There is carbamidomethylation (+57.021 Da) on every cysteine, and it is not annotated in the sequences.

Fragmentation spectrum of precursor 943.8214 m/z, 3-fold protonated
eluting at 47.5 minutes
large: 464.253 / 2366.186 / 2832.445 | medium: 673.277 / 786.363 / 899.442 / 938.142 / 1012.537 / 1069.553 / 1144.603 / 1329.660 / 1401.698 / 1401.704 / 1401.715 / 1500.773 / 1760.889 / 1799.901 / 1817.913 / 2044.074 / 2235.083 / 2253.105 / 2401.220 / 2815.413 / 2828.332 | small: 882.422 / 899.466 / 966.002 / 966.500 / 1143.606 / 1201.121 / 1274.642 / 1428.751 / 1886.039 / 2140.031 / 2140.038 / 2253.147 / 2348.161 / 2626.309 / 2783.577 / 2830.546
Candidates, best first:
1. NGEKDELILGPYVGAETDHTIIPYGK (confidence 99%)
Modified residues: none
Bonds covered: 14 of 25
Fragment assignments:
464.253: y_4
1144.603: y_10
1401.698: y_13
1500.773: y_14
1760.889: y_16
1817.913: y_17
966.002: y_18++
2044.074: y_19
1143.606: y_21++
2401.220: y_22
1201.121: y_22++
673.277: b_6
786.363: b_7
899.442: b_8
1012.537: b_9
1069.553: b_10
1329.660: b_12
1428.751: b_13
2140.031: b_20
2253.105: b_21
2366.186: b_22
2626.309: b_24
1799.901: y_17-H2O
882.422: b_8-NH3
2235.083: b_21-H2O
2348.161: b_22-H2O
938.142: precursor-NH3+++
966.500: y_18++ M+1

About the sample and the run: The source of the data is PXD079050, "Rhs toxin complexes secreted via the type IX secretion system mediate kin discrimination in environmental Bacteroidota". The material is from Chryseobacterium nematophagum. Sample conditions: material: culture supernatant (secreted proteins); time: overnight culture; extract: TCA precipitation. The enzyme used for digestion was trypsin. These spectra were measured on timsTOF HT.